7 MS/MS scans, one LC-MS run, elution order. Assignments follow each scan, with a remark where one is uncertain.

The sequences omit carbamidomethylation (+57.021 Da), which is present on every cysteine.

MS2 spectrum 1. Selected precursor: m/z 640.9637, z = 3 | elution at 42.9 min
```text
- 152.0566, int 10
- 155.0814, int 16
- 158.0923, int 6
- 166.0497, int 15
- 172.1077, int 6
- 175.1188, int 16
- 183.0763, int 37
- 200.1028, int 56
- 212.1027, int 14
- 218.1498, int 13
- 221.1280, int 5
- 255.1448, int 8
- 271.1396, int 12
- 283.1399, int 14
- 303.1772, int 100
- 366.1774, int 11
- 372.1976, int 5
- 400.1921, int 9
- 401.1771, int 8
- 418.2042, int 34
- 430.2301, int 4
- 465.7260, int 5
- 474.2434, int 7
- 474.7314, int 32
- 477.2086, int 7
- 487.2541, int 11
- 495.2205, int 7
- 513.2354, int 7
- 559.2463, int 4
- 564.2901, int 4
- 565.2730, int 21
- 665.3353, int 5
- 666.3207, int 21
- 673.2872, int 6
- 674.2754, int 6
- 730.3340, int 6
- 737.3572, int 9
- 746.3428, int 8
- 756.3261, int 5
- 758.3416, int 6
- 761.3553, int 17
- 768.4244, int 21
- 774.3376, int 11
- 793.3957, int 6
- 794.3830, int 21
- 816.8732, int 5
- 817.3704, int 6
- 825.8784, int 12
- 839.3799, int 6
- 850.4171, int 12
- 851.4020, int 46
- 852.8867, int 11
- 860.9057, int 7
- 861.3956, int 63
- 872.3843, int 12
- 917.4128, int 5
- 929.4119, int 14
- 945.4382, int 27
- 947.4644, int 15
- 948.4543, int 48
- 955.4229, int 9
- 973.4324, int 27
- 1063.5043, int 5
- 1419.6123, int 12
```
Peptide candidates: none found
A peptide near this m/z would explain some peaks: AQAESRDNTPGGATFNGAR (3+, m/z 640.64): y1 at 175.1188 | b2 at 200.1028 | b3 at 271.1396 | y3 at 303.1772 | y5 at 564.2901 | y6 at 665.3353 | b7 at 758.3416 | y8 at 793.3957 | y9 at 850.4171 | b8 at 872.3843 | y10 at 947.4644 | b9 at 973.4324

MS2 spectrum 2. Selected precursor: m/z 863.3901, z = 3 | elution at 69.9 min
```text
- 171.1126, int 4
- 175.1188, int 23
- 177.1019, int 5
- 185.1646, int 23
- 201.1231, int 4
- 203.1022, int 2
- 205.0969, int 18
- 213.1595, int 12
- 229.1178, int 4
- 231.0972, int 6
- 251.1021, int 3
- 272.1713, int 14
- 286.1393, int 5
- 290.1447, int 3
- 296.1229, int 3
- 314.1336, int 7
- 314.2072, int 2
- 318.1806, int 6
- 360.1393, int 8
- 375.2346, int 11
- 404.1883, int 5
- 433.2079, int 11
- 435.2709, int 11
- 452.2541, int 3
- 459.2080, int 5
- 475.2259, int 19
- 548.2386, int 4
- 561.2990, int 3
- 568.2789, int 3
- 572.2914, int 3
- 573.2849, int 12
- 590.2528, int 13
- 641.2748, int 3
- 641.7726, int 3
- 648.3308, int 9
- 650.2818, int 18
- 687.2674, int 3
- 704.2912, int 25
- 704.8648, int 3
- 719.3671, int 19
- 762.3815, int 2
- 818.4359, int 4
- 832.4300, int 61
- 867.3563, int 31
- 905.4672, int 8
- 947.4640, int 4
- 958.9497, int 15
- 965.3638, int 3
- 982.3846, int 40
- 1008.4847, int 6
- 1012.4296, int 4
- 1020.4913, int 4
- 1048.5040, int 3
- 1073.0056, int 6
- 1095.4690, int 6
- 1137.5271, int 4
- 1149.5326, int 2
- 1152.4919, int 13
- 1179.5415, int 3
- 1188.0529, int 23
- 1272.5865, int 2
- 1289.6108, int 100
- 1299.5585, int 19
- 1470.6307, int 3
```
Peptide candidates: none found
A peptide near this m/z would explain some peaks: IVTEEVPRQQEEEDSVASADLSR (3+, m/z 863.09): y1 at 175.1188 | b2 at 213.1595 | b3 at 314.2072 | y3 at 375.2346 | y5 at 561.2990 | b5 at 572.2914 | y6 at 648.3308 | y7 at 719.3671 | y8 at 818.4359 | y9 at 905.4672 | y10 at 1020.4913 | y11 at 1149.5326

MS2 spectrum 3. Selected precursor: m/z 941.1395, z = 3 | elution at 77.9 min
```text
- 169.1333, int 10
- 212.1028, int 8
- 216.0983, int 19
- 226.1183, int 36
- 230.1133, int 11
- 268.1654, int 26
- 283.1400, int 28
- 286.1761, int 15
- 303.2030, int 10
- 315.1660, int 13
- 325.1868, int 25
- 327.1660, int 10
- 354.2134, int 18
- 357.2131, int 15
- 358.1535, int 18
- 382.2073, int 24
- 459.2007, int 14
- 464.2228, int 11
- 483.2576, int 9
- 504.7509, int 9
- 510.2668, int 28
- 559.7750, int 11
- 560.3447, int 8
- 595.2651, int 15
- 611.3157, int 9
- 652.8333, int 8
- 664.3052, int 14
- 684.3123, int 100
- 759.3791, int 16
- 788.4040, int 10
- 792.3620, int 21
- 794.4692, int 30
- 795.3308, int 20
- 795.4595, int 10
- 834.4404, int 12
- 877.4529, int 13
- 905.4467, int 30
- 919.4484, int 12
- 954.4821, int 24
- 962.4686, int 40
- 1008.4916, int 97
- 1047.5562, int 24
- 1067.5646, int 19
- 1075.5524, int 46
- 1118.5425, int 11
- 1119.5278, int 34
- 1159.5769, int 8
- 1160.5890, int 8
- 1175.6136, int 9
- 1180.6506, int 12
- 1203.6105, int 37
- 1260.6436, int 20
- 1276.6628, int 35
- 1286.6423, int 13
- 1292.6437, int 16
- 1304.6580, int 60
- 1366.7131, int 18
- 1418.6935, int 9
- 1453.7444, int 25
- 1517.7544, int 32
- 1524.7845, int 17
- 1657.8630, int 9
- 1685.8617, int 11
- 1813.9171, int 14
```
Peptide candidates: unidentified

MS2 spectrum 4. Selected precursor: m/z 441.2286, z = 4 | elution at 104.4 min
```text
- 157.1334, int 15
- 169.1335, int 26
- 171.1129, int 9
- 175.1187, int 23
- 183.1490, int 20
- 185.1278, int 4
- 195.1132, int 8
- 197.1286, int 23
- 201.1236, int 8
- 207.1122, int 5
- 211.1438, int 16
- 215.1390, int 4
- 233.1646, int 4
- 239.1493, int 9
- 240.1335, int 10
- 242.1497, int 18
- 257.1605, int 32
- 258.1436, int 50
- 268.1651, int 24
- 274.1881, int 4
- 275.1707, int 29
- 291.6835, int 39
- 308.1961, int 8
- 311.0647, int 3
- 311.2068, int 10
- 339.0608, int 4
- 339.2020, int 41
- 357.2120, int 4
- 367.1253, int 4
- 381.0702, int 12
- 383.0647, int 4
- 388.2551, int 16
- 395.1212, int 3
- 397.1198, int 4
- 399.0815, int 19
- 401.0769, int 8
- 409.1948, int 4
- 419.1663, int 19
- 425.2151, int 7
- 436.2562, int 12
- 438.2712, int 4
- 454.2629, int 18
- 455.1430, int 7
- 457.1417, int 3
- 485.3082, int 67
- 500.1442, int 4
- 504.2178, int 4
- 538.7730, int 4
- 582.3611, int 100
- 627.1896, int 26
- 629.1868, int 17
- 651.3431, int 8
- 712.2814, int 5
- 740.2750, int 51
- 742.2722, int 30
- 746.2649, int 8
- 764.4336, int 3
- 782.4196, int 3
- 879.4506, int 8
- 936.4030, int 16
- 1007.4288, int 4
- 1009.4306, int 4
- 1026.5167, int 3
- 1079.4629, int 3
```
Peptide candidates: unassigned

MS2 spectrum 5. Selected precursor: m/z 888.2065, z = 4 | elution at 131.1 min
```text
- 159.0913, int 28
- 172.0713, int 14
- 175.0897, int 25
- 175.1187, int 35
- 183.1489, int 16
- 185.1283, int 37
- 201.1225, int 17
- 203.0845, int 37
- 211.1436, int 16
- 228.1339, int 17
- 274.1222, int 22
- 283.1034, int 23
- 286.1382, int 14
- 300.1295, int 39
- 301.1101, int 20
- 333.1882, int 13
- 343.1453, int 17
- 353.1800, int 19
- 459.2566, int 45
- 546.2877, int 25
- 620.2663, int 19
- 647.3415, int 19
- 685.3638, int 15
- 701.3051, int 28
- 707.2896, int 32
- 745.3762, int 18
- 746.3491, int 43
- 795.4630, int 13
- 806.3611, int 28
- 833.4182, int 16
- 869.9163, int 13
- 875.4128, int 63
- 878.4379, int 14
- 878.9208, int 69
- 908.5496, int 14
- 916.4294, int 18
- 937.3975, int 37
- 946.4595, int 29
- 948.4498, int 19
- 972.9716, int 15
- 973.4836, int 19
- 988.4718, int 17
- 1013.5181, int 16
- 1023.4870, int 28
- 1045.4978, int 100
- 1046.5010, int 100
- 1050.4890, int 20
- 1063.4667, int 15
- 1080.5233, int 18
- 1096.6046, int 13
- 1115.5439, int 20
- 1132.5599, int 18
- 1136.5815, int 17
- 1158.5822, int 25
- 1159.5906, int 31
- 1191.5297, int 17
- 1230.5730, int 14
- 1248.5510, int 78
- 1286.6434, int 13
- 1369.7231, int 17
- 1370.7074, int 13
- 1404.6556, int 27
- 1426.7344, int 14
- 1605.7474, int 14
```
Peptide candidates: unidentified

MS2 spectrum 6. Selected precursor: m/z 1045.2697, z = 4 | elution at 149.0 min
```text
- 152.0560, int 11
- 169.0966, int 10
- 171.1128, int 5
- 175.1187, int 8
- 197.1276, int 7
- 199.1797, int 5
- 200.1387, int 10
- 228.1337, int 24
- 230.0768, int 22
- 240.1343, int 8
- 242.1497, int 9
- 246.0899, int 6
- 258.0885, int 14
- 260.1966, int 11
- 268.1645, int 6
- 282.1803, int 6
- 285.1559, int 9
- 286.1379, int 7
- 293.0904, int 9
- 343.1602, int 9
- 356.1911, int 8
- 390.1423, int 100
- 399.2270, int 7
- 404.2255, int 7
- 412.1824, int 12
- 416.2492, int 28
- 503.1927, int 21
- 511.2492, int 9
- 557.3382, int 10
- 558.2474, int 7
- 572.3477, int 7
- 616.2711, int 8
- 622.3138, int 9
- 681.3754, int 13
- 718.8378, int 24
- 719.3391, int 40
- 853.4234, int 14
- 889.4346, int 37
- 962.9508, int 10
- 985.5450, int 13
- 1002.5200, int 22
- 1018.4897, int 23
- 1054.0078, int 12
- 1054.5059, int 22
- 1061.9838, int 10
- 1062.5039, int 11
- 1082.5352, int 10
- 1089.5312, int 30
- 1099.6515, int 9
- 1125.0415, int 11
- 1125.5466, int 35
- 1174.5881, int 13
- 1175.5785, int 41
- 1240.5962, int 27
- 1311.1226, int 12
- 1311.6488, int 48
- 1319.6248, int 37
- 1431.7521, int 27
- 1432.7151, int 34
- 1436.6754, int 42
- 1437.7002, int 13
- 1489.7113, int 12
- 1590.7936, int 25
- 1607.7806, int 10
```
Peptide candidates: none found

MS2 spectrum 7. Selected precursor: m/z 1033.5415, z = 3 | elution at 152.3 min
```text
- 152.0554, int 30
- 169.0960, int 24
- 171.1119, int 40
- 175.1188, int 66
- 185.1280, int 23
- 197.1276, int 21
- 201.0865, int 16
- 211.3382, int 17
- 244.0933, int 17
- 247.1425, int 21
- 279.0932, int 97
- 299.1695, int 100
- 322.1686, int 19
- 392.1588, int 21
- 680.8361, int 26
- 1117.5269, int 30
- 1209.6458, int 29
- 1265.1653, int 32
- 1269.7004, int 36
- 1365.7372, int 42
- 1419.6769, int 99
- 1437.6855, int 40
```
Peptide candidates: unassigned

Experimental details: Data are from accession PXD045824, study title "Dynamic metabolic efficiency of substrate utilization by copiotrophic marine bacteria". The study's record names Alteromonas macleodii and Ruegeria pomeroyi DSS-3. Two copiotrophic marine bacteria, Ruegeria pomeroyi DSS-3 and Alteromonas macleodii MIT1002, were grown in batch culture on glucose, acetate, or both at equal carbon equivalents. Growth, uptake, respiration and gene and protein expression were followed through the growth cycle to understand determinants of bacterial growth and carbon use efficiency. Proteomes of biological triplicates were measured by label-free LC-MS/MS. Experimental condition: strain: DSS-3; material: cells; medium: glucose + acetate. Proteins were digested with trypsin. Analysis was carried out on Orbitrap Fusion.